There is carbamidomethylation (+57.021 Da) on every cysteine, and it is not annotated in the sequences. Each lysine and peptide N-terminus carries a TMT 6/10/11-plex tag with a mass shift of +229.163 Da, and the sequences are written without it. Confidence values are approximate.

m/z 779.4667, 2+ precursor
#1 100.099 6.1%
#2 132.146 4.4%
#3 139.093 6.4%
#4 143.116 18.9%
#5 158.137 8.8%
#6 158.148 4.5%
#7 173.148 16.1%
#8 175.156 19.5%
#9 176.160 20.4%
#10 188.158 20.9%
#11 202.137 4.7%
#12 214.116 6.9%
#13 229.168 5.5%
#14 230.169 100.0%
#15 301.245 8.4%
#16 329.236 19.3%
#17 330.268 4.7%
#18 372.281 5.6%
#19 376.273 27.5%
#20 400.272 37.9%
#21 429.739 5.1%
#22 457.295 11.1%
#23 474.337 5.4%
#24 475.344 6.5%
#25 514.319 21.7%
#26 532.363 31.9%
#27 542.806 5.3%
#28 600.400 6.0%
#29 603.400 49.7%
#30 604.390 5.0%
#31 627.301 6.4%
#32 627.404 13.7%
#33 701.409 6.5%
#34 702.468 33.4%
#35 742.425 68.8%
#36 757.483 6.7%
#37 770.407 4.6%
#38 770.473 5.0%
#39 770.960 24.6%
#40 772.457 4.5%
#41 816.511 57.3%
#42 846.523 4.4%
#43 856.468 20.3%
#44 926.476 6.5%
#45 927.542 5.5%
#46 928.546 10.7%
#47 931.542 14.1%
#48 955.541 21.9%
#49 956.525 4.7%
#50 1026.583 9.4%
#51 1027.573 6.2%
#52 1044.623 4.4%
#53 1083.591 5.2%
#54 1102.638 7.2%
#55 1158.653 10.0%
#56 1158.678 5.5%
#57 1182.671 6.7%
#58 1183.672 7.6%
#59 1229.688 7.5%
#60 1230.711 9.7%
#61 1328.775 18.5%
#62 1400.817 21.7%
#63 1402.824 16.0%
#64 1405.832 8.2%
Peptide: VAGGLDNVAGVK
Probability: 99%
PTMs: only the fixed ones
Chemical formula: C63[13C]8H122N16[15N]2O20
Theoretical neutral mass: 1556.9292 Da
Bonds covered: 11 of 11
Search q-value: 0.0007
What each peak is: y1 376.273; y2 475.344; y3 532.363; y4 603.400; y5 702.468; y6 816.511; y7 931.542; y8 1044.623; y10 1158.678; y11 1229.688; b1 329.236; b2 400.272; b3 457.295; b4 514.319; b5 627.404; b6 742.425; b7 856.468; b8 955.541; b9 1026.583; b10 1083.591; b11 1182.671; y9-NH3^2 542.806; a1 301.245; a2 372.281; a8 927.542; precursor-H2O^2 770.473; precursor-NH3^2 770.960; internal NV 214.116; cleaved tag 230.169; b11 13C 1183.672

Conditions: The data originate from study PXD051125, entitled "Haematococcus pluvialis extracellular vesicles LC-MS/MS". The study profiles the proteins of extracellular vesicles isolated from the culture medium of the microalga Haematococcus pluvialis at three growth stages (green vegetative motile, green nonmotile, red nonmotile cyst), grown under high light and sodium acetate stress. Two biological replicates per stage were TMT-labelled, pooled, and fractionated by HPLC before LC-MS/MS. Digestion: trypsin.